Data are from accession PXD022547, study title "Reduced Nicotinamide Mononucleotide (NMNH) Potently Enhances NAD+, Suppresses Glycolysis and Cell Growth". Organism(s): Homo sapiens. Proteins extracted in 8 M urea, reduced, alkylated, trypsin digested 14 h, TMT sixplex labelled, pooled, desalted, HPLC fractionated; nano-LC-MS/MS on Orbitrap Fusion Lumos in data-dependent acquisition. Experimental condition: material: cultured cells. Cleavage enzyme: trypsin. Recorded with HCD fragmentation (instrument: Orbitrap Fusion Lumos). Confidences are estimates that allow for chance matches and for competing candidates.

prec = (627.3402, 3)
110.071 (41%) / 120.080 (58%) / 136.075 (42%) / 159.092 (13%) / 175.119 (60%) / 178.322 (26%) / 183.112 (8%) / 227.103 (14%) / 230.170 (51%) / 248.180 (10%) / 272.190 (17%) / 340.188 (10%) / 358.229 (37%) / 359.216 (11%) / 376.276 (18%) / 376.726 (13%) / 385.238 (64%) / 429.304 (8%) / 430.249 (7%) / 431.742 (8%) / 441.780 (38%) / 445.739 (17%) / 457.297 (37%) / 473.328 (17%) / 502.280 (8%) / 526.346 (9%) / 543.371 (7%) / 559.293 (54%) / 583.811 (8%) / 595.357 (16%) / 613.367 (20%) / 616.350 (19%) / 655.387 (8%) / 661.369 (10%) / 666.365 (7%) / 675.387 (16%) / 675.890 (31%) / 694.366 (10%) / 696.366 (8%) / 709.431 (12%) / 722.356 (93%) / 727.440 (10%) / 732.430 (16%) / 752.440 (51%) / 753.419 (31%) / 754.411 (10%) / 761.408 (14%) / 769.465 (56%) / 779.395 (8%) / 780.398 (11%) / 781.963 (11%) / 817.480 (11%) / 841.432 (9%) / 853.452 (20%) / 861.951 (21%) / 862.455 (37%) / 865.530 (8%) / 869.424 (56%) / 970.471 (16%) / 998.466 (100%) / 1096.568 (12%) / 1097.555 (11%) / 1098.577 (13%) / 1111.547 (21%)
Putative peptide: [TMT6plex]-EAEYFELPELVRR (0.99)
PTMs: a TMT 6/10/11-plex tag on the N-terminus | Formula: C83[13C]4H135N20[15N]O25 | Calculated mass: 1879.0043 Da | Precursor mass error: -2.9 ppm | Matched intensity: 62% | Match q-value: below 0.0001 | From protein: BTB/POZ domain-containing protein KCTD12 (KCTD12, Q96CX2) | Protein's organism: Homo sapiens | Precursor neutral mass: 1878.999 Da
Peak identities: 120.08 Imm-F; 136.08 Imm-Y; 175.12 y1; 227.10 internal PE; 230.17 whole tag; 272.19 y4(2+); 340.19 internal ELP; 359.22 b1; 376.73 y6-NH3(2+); 385.24 y6(2+); 430.25 b2; 441.78 y7(2+); 526.35 y4-NH3; 543.37 y4; 559.29 b3; 595.36 internal PELVR; 655.39 y5-NH3; 661.37 y10(2+); 722.36 b4; 752.44 y6-NH3; 761.41 y12(2+); 769.47 y6; 841.43 a5; 853.45 b12(2+); 865.53 y7-NH3; 869.42 b5; 970.47 a6; 998.47 b6; 1111.55 b7